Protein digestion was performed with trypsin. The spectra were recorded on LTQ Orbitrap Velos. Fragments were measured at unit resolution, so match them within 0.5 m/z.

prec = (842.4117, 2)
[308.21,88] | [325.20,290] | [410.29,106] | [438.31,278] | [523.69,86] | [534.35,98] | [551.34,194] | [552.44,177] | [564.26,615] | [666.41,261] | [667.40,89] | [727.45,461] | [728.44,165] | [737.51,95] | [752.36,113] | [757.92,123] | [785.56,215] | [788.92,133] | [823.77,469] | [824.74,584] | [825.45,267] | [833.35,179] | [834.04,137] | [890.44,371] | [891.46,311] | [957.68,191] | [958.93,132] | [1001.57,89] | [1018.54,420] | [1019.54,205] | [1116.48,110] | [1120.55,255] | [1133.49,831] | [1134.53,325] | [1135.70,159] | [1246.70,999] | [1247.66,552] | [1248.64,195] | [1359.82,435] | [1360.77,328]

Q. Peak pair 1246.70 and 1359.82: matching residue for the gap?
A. Spacing 113.12 -> leucine or isoleucine (L/I), residue mass 113.08.

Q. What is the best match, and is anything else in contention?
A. NPIIIDQYYC(+57.02)QTR (confidence 99%)

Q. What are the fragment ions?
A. b3-NH3 at 308.21, b3 at 325.20, a4 at 410.29, b4 at 438.31, b5-NH3 at 534.35, b5 at 551.34, y4 at 564.26, b6 at 666.41, b6 iso1 at 667.40, y5 at 727.45, y5 iso1 at 728.44, y12(2+) at 785.56, parent-H2O(2+) at 833.35, y6 at 890.44, b8 at 957.68, y7 at 1018.54, y7 iso1 at 1019.54, y8-NH3 at 1116.48, b9 at 1120.55, y8 at 1133.49, y8 iso1 at 1134.53, y9 at 1246.70, y9 iso1 at 1247.66, y10 at 1359.82, y10 iso1 at 1360.77

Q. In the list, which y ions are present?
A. y4, y5, y6, y7, y8, y9, y10 and y12.

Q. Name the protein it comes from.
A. Uncharacterized protein (POPTR_005G005500v4, A0ACC0SX34, Populus trichocarpa), residues 367 to 379; it is shared, with other genes numbering 2.

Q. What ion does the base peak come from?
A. m/z 1246.70 = y9; the last 9 residues (IDQYYCQTR), charge 1+.